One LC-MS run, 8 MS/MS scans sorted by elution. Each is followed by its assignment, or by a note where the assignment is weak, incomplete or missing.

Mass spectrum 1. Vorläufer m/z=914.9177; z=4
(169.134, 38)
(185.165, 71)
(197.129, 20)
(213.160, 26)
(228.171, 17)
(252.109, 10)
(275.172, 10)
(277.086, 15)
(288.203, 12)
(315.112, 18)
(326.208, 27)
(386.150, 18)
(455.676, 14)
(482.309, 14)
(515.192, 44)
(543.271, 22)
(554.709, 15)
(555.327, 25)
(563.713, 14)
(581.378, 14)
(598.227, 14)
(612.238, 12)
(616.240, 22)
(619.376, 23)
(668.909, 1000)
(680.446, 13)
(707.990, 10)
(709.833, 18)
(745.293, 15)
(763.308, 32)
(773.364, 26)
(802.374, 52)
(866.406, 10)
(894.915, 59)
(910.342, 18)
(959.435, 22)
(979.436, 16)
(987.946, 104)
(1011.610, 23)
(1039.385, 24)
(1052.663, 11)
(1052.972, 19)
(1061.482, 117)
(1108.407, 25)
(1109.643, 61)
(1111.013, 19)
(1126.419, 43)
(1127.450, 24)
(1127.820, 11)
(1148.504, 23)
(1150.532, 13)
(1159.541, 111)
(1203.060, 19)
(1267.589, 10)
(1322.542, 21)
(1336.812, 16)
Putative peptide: VIPGC[Carbamidomethyl]AETFM[Oxidation]ESPVFGEGQGQGQSQGFRDMHQK at M+1
Confidence in the match: toss-up, 45%
Could also be: VIP[Oxidation]GC[Carbamidomethyl]AETFMESPVFGEGQGQGQSQGFRDMHQK at M+1 - toss-up, 45%
Too few site-determining ions to place the modification firmly.
What each peak is, assuming the first:
(169.134, 38) "none"
(185.165, 71) "a_2"
(197.129, 20) "none"
(213.160, 26) "b_2"
(228.171, 17) "none"
(252.109, 10) "none"
(275.172, 10) "y_2"
(277.086, 15) "none"
(288.203, 12) "none"
(315.112, 18) "internal PGC[Carbamidomethyl]"
(326.208, 27) "none"
(386.150, 18) "internal PGC[Carbamidomethyl]A"
(455.676, 14) "none"
(482.309, 14) "none"
(515.192, 44) "internal PGC[Carbamidomethyl]AE"
(543.271, 22) "y_4"
(554.709, 15) "none"
(555.327, 25) "none"
(563.713, 14) "none"
(581.378, 14) "none"
(598.227, 14) "none"
(612.238, 12) "none"
(616.240, 22) "internal PGC[Carbamidomethyl]AET"
(619.376, 23) "none"
(668.909, 1000) "none"
(680.446, 13) "none"
(707.990, 10) "y_19+++"
(709.833, 18) "y_12++"
(745.293, 15) "none"
(763.308, 32) "none"
(773.364, 26) "y_21+++"
(802.374, 52) "y_14++"
(866.406, 10) "y_15++"
(894.915, 59) "y_16++"
(910.342, 18) "none"
(959.435, 22) "y_17++"
(979.436, 16) "y_18-NH3++"
(987.946, 104) "y_18++"
(1011.610, 23) "none"
(1039.385, 24) "none"
(1052.663, 11) "none"
(1052.972, 19) "y_19-NH3++"
(1061.482, 117) "y_19++"
(1108.407, 25) "none"
(1109.643, 61) "none"
(1111.013, 19) "y_20++"
(1126.419, 43) "none"
(1127.450, 24) "none"
(1127.820, 11) "b_31+++"
(1148.504, 23) "y_31+++"
(1150.532, 13) "y_21-H2O++"
(1159.541, 111) "y_21++"
(1203.060, 19) "y_22++"
(1267.589, 10) "y_23++"
(1322.542, 21) "none"
(1336.812, 16) "none"

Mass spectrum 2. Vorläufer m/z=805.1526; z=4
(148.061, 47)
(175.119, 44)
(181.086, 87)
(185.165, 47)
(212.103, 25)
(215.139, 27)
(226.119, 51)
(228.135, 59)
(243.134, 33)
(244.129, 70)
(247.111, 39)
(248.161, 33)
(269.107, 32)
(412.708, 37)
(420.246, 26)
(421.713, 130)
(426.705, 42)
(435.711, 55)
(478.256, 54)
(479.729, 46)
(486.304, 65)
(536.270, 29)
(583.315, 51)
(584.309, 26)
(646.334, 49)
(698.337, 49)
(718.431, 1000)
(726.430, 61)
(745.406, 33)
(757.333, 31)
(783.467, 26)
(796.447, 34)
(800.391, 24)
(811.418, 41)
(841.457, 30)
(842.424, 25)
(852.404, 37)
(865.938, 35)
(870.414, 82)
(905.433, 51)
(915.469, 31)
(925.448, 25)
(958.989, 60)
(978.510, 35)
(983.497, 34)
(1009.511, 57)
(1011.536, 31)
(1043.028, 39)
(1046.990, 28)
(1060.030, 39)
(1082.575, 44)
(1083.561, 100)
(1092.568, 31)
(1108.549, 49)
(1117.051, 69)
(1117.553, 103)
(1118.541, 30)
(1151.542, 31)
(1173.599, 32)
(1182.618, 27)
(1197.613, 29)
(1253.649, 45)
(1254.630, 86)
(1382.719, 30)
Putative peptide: HMKEGSSIINTTSVNAYKGN[Deamidated]ASLLDYTATK at M+2
Confidence in the match: very likely, 90%
Could also be: none
What each peak is:
(148.061, 47) "none"
(175.119, 44) "none"
(181.086, 87) "none"
(185.165, 47) "none"
(212.103, 25) "none"
(215.139, 27) "none"
(226.119, 51) "none"
(228.135, 59) "none"
(243.134, 33) "none"
(244.129, 70) "none"
(247.111, 39) "none"
(248.161, 33) "y_2"
(269.107, 32) "b_2"
(412.708, 37) "none"
(420.246, 26) "y_4"
(421.713, 130) "none"
(426.705, 42) "b_8-H2O++"
(435.711, 55) "b_8++"
(478.256, 54) "none"
(479.729, 46) "none"
(486.304, 65) "none"
(536.270, 29) "none"
(583.315, 51) "y_5"
(584.309, 26) "none"
(646.334, 49) "none"
(698.337, 49) "y_6"
(718.431, 1000) "none"
(726.430, 61) "none"
(745.406, 33) "none"
(757.333, 31) "b_7"
(783.467, 26) "none"
(796.447, 34) "none"
(800.391, 24) "b_15++"
(811.418, 41) "y_7"
(841.457, 30) "none"
(842.424, 25) "a_8"
(852.404, 37) "b_8-H2O"
(865.938, 35) "y_16++"
(870.414, 82) "b_8"
(905.433, 51) "none"
(915.469, 31) "y_17++"
(925.448, 25) "none"
(958.989, 60) "y_18++"
(978.510, 35) "none"
(983.497, 34) "b_9"
(1009.511, 57) "y_19++"
(1011.536, 31) "y_9"
(1043.028, 39) "none"
(1046.990, 28) "none"
(1060.030, 39) "y_20++"
(1082.575, 44) "y_10"
(1083.561, 100) "none"
(1092.568, 31) "none"
(1108.549, 49) "y_21-NH3++"
(1117.051, 69) "y_21++"
(1117.553, 103) "y_21++ isotope"
(1118.541, 30) "none"
(1151.542, 31) "none"
(1173.599, 32) "y_22++"
(1182.618, 27) "none"
(1197.613, 29) "y_11"
(1253.649, 45) "none"
(1254.630, 86) "y_12"
(1382.719, 30) "y_13"

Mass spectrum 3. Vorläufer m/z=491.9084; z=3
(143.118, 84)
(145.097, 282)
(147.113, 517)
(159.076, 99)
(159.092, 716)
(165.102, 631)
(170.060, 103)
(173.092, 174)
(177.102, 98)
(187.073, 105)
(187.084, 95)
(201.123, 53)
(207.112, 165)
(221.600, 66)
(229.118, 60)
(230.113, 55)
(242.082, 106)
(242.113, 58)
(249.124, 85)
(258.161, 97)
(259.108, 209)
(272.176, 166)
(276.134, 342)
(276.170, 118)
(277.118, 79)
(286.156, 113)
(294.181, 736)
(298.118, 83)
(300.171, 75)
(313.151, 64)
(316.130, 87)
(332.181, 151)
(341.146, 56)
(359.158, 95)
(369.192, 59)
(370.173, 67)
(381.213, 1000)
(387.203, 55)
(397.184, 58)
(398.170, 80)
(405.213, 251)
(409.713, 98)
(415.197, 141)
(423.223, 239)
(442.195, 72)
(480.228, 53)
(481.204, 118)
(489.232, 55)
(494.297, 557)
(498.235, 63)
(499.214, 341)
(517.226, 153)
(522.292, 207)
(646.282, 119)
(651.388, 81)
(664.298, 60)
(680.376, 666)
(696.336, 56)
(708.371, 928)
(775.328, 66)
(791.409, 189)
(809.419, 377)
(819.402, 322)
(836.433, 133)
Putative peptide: TAGETGFEWISFK at M+1
Confidence in the match: near certain, 99%
Could also be: none
What each peak is:
(143.118, 84) "none"
(145.097, 282) "a_2"
(147.113, 517) "y_1"
(159.076, 99) "internal TG"
(159.092, 716) "imm. W"
(165.102, 631) "none"
(170.060, 103) "none"
(173.092, 174) "b_2"
(177.102, 98) "none"
(187.073, 105) "internal GE"
(187.084, 95) "none"
(201.123, 53) "internal IS"
(207.112, 165) "none"
(221.600, 66) "none"
(229.118, 60) "none"
(230.113, 55) "b_3"
(242.082, 106) "none"
(242.113, 58) "none"
(249.124, 85) "internal FE-CO"
(258.161, 97) "none"
(259.108, 209) "internal FE-H2O"
(272.176, 166) "internal WI-CO"
(276.134, 342) "none"
(276.170, 118) "y_2-H2O"
(277.118, 79) "internal FE"
(286.156, 113) "none"
(294.181, 736) "y_2"
(298.118, 83) "internal EW-H2O"
(300.171, 75) "internal WI"
(313.151, 64) "none"
(316.130, 87) "internal EW"
(332.181, 151) "y_5-NH3++"
(341.146, 56) "b_4-H2O"
(359.158, 95) "b_4"
(369.192, 59) "internal WIS-H2O"
(370.173, 67) "none"
(381.213, 1000) "y_3"
(387.203, 55) "internal WIS"
(397.184, 58) "none"
(398.170, 80) "none"
(405.213, 251) "y_6++"
(409.713, 98) "none"
(415.197, 141) "none"
(423.223, 239) "none"
(442.195, 72) "b_5-H2O"
(480.228, 53) "none"
(481.204, 118) "none"
(489.232, 55) "a_6"
(494.297, 557) "y_4"
(498.235, 63) "none"
(499.214, 341) "b_6-H2O"
(517.226, 153) "b_6"
(522.292, 207) "none"
(646.282, 119) "b_7-H2O"
(651.388, 81) "none"
(664.298, 60) "b_7"
(680.376, 666) "y_5"
(696.336, 56) "none"
(708.371, 928) "none"
(775.328, 66) "b_8-H2O"
(791.409, 189) "y_6-H2O"
(809.419, 377) "y_6"
(819.402, 322) "none"
(836.433, 133) "none"

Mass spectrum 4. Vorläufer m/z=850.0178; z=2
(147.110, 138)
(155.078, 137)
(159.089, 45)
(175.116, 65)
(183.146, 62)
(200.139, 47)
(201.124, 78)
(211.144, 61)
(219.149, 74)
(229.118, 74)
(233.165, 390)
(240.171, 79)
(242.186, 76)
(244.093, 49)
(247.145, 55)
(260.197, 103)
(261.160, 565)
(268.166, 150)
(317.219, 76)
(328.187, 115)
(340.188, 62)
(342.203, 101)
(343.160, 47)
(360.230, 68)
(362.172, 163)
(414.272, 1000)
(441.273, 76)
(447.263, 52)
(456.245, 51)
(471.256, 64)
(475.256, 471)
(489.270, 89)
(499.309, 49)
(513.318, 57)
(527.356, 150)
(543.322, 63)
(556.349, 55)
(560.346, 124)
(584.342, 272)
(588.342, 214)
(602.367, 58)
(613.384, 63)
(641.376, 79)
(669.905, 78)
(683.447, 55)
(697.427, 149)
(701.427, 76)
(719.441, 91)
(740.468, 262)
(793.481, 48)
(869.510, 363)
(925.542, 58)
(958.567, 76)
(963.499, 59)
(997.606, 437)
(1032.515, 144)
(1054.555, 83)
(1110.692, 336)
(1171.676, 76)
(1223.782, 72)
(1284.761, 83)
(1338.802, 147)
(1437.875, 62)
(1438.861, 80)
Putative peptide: LFVDILKEGGVLPGIK at M+1
Confidence in the match: near certain, 99%
Could also be: none
What each peak is:
(147.110, 138) "none"
(155.078, 137) "none"
(159.089, 45) "none"
(175.116, 65) "none"
(183.146, 62) "none"
(200.139, 47) "none"
(201.124, 78) "internal DI-CO"
(211.144, 61) "internal LP"
(219.149, 74) "internal FV-CO"
(229.118, 74) "internal DI"
(233.165, 390) "a_2"
(240.171, 79) "none"
(242.186, 76) "y_2-H2O"
(244.093, 49) "internal EGG"
(247.145, 55) "internal FV"
(260.197, 103) "y_2"
(261.160, 565) "b_2"
(268.166, 150) "internal LPG"
(317.219, 76) "y_3"
(328.187, 115) "internal VDI"
(340.188, 62) "none"
(342.203, 101) "internal DIL"
(343.160, 47) "internal EGGV"
(360.230, 68) "b_3"
(362.172, 163) "internal FVD"
(414.272, 1000) "y_4"
(441.273, 76) "internal VDIL"
(447.263, 52) "a_4"
(456.245, 51) "none"
(471.256, 64) "none"
(475.256, 471) "b_4"
(489.270, 89) "none"
(499.309, 49) "y_10++"
(513.318, 57) "none"
(527.356, 150) "y_5"
(543.322, 63) "none"
(556.349, 55) "none"
(560.346, 124) "a_5"
(584.342, 272) "none"
(588.342, 214) "b_5"
(602.367, 58) "none"
(613.384, 63) "none"
(641.376, 79) "none"
(669.905, 78) "y_13++"
(683.447, 55) "y_7"
(697.427, 149) "none"
(701.427, 76) "b_6"
(719.441, 91) "y_14++"
(740.468, 262) "y_8"
(793.481, 48) "none"
(869.510, 363) "y_9"
(925.542, 58) "none"
(958.567, 76) "b_8"
(963.499, 59) "none"
(997.606, 437) "y_10"
(1032.515, 144) "none"
(1054.555, 83) "none"
(1110.692, 336) "y_11"
(1171.676, 76) "b_11"
(1223.782, 72) "y_12"
(1284.761, 83) "b_12"
(1338.802, 147) "y_13"
(1437.875, 62) "y_14"
(1438.861, 80) "none"

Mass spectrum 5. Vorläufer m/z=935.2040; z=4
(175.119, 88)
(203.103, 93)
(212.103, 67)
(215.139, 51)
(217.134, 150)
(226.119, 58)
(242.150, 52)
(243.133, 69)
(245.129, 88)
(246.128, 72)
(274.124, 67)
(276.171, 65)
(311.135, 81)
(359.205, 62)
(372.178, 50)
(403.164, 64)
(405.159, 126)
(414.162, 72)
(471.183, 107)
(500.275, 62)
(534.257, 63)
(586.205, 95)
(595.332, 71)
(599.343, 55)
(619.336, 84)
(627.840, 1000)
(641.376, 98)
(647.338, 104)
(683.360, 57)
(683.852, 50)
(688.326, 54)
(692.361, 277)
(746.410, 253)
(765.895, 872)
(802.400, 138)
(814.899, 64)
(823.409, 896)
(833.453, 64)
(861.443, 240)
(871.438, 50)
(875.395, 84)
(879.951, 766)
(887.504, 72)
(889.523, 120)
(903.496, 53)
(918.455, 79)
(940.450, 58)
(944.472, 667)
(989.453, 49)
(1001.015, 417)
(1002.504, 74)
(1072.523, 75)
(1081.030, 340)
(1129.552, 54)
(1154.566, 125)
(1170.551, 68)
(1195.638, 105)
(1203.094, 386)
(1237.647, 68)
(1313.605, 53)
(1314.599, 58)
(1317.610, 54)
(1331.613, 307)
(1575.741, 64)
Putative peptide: FKEELVDGPNSDPFC[Carbamidomethyl]LELDFEPFNANVPRPSR at M+2
Confidence in the match: near certain, 99%
Could also be: none
What each peak is:
(175.119, 88) "y_1"
(203.103, 93) "none"
(212.103, 67) "internal PN"
(215.139, 51) "internal EL-CO"
(217.134, 150) "internal PF-CO"
(226.119, 58) "none"
(242.150, 52) "none"
(243.133, 69) "internal EL"
(245.129, 88) "internal PF"
(246.128, 72) "internal C[Carbamidomethyl]L-CO"
(274.124, 67) "internal C[Carbamidomethyl]L"
(276.171, 65) "b_2"
(311.135, 81) "none"
(359.205, 62) "y_3"
(372.178, 50) "internal EEL"
(403.164, 64) "internal C[Carbamidomethyl]LE"
(405.159, 126) "internal PFC[Carbamidomethyl]"
(414.162, 72) "internal PNSD"
(471.183, 107) "none"
(500.275, 62) "internal KEEL"
(534.257, 63) "b_4"
(586.205, 95) "none"
(595.332, 71) "y_5-NH3"
(599.343, 55) "none"
(619.336, 84) "none"
(627.840, 1000) "y_11++"
(641.376, 98) "none"
(647.338, 104) "b_5"
(683.360, 57) "y_12-H2O++"
(683.852, 50) "y_12-NH3++"
(688.326, 54) "none"
(692.361, 277) "y_12++"
(746.410, 253) "b_6"
(765.895, 872) "y_13++"
(802.400, 138) "y_20+++"
(814.899, 64) "y_14-NH3++"
(823.409, 896) "y_14++"
(833.453, 64) "none"
(861.443, 240) "b_7"
(871.438, 50) "y_15-NH3++"
(875.395, 84) "none"
(879.951, 766) "y_15++"
(887.504, 72) "none"
(889.523, 120) "none"
(903.496, 53) "none"
(918.455, 79) "b_8"
(940.450, 58) "none"
(944.472, 667) "y_16++"
(989.453, 49) "b_17++"
(1001.015, 417) "y_17++"
(1002.504, 74) "none"
(1072.523, 75) "y_18-NH3++"
(1081.030, 340) "y_18++"
(1129.552, 54) "b_10"
(1154.566, 125) "y_19++"
(1170.551, 68) "none"
(1195.638, 105) "none"
(1203.094, 386) "y_20++"
(1237.647, 68) "y_11-NH3"
(1313.605, 53) "b_12-H2O"
(1314.599, 58) "b_12-NH3"
(1317.610, 54) "none"
(1331.613, 307) "b_12"
(1575.741, 64) "b_14"

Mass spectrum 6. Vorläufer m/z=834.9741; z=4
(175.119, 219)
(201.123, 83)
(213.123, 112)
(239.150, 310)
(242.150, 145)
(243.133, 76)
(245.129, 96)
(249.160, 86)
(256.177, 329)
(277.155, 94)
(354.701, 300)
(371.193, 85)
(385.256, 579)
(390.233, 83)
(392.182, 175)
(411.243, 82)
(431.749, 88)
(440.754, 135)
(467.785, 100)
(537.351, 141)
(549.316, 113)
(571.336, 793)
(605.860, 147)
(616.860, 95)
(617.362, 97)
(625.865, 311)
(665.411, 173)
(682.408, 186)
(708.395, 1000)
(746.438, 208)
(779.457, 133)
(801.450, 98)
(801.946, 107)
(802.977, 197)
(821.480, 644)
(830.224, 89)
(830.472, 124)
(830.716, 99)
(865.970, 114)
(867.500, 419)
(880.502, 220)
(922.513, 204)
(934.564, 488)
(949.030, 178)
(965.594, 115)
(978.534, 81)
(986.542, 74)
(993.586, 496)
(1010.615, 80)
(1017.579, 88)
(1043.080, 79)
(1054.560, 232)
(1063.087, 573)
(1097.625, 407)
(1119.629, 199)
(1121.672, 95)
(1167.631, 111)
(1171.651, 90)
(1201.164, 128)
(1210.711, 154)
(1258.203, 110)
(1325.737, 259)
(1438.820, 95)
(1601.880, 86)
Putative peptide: VRPALQNTLKELQLEYLDLYLIHWPIR at M+2
Confidence in the match: near certain, 99%
Could also be: none
What each peak is:
(175.119, 219) "y_1"
(201.123, 83) "none"
(213.123, 112) "none"
(239.150, 310) "b_2-NH3"
(242.150, 145) "internal LQ"
(243.133, 76) "internal EL"
(245.129, 96) "none"
(249.160, 86) "internal YL-CO"
(256.177, 329) "b_2"
(277.155, 94) "internal YL"
(354.701, 300) "y_5++"
(371.193, 85) "internal ELQ"
(385.256, 579) "y_3"
(390.233, 83) "b_7++"
(392.182, 175) "internal YLD"
(411.243, 82) "y_6++"
(431.749, 88) "b_8-H2O++"
(440.754, 135) "b_8++"
(467.785, 100) "y_7++"
(537.351, 141) "b_5"
(549.316, 113) "y_8++"
(571.336, 793) "y_4"
(605.860, 147) "y_9++"
(616.860, 95) "b_11-H2O++"
(617.362, 97) "b_11-H2O++ isotope"
(625.865, 311) "b_11++"
(665.411, 173) "b_6"
(682.408, 186) "b_12++"
(708.395, 1000) "y_5"
(746.438, 208) "b_13++"
(779.457, 133) "b_7"
(801.450, 98) "y_12++"
(801.946, 107) "y_12++ isotope"
(802.977, 197) "b_14++"
(821.480, 644) "y_6"
(830.224, 89) "precursor-NH3++++"
(830.472, 124) "precursor-NH3++++ isotope"
(830.716, 99) "precursor-NH3++++ 2nd isotope"
(865.970, 114) "y_13++"
(867.500, 419) "b_15++"
(880.502, 220) "b_8"
(922.513, 204) "y_14++"
(934.564, 488) "y_7"
(949.030, 178) "b_16++"
(965.594, 115) "a_9"
(978.534, 81) "none"
(986.542, 74) "y_15++"
(993.586, 496) "b_9"
(1010.615, 80) "none"
(1017.579, 88) "none"
(1043.080, 79) "y_16++"
(1054.560, 232) "none"
(1063.087, 573) "b_18++"
(1097.625, 407) "y_8"
(1119.629, 199) "b_19++"
(1121.672, 95) "b_10"
(1167.631, 111) "none"
(1171.651, 90) "y_18++"
(1201.164, 128) "b_20++"
(1210.711, 154) "y_9"
(1258.203, 110) "none"
(1325.737, 259) "y_10"
(1438.820, 95) "y_11"
(1601.880, 86) "y_12"

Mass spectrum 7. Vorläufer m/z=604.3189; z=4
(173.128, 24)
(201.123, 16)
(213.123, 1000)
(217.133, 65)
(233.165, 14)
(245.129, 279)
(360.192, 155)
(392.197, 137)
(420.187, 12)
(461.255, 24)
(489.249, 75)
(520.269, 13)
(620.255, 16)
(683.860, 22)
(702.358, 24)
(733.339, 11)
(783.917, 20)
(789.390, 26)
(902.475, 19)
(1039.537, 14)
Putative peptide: LFEDDLISIVDLHLSPWGNTK at M+2
Confidence in the match: very likely, 90%
Could also be: none
What each peak is:
(173.128, 24) "none"
(201.123, 16) "none"
(213.123, 1000) "none"
(217.133, 65) "none"
(233.165, 14) "a_2"
(245.129, 279) "none"
(360.192, 155) "none"
(392.197, 137) "none"
(420.187, 12) "none"
(461.255, 24) "none"
(489.249, 75) "none"
(520.269, 13) "y_9++"
(620.255, 16) "b_5"
(683.860, 22) "y_12++"
(702.358, 24) "y_6"
(733.339, 11) "b_6"
(783.917, 20) "y_14++"
(789.390, 26) "y_7"
(902.475, 19) "y_8"
(1039.537, 14) "y_9"

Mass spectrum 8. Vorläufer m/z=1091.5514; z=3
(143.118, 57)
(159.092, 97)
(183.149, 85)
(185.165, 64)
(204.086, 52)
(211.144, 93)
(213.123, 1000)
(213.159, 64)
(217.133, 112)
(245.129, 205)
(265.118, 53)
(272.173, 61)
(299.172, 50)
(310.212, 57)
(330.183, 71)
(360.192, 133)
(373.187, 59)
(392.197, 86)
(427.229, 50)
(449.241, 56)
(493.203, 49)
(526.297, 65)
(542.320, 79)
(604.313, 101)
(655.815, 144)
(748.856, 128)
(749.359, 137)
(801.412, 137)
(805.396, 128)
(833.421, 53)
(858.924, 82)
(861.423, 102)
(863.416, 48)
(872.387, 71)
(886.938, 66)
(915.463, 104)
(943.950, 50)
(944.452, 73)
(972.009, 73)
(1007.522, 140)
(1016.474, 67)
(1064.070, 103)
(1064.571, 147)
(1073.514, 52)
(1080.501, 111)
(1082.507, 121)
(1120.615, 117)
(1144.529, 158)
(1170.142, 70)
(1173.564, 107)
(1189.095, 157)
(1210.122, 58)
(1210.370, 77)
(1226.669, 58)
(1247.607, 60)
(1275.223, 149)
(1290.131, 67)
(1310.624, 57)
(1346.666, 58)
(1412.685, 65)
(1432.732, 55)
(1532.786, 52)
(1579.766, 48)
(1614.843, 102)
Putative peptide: YTIAMLSDPC[Carbamidomethyl]AALSVVFDKGGVLEQIC[Carbamidomethyl]EGK at M+1
Confidence in the match: very likely, 90%
Could also be: none
What each peak is:
(143.118, 57) "none"
(159.092, 97) "none"
(183.149, 85) "none"
(185.165, 64) "none"
(204.086, 52) "none"
(211.144, 93) "none"
(213.123, 1000) "none"
(213.159, 64) "none"
(217.133, 112) "none"
(245.129, 205) "none"
(265.118, 53) "b_2"
(272.173, 61) "none"
(299.172, 50) "none"
(310.212, 57) "none"
(330.183, 71) "none"
(360.192, 133) "b_3-H2O"
(373.187, 59) "none"
(392.197, 86) "none"
(427.229, 50) "none"
(449.241, 56) "b_4"
(493.203, 49) "y_4"
(526.297, 65) "none"
(542.320, 79) "none"
(604.313, 101) "none"
(655.815, 144) "none"
(748.856, 128) "none"
(749.359, 137) "none"
(801.412, 137) "none"
(805.396, 128) "none"
(833.421, 53) "none"
(858.924, 82) "none"
(861.423, 102) "none"
(863.416, 48) "none"
(872.387, 71) "none"
(886.938, 66) "none"
(915.463, 104) "none"
(943.950, 50) "none"
(944.452, 73) "none"
(972.009, 73) "none"
(1007.522, 140) "none"
(1016.474, 67) "none"
(1064.070, 103) "none"
(1064.571, 147) "none"
(1073.514, 52) "none"
(1080.501, 111) "none"
(1082.507, 121) "none"
(1120.615, 117) "none"
(1144.529, 158) "none"
(1170.142, 70) "none"
(1173.564, 107) "none"
(1189.095, 157) "y_22++"
(1210.122, 58) "none"
(1210.370, 77) "none"
(1226.669, 58) "none"
(1247.607, 60) "none"
(1275.223, 149) "none"
(1290.131, 67) "y_24++"
(1310.624, 57) "none"
(1346.666, 58) "y_25++"
(1412.685, 65) "none"
(1432.732, 55) "y_13"
(1532.786, 52) "none"
(1579.766, 48) "y_14"
(1614.843, 102) "none"

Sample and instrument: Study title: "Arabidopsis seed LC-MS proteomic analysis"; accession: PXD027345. Origin (species): Arabidopsis thaliana. The sample: strain: Columbia-0; material: germinating seeds; genotype: wild type; extract: total protein, chloroform/methanol precipitation, tryptic digest. Cleaved with trypsin. Setup: Q Exactive HF, HCD.